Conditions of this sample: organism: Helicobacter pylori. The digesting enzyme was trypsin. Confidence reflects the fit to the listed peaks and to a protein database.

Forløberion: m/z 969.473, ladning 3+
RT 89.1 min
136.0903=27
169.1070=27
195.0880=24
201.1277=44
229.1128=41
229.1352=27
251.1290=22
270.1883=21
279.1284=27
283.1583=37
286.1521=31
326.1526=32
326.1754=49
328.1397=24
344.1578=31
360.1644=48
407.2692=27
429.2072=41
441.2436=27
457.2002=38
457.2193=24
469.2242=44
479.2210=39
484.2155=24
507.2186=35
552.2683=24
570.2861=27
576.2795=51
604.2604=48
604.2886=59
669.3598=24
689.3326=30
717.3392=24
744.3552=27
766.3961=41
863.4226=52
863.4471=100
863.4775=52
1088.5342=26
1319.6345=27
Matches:
1) GVETDLVEIPANWYLDDLPPMMFIK (prob. 60%)
Matched peaks:
* 863.45 = y7
* 766.40 = y6
* 407.27 = y3
* 1319.63 = y11
* 1088.53 = y18-17(2+)
* 484.22 = b5-18
* 669.36 = y5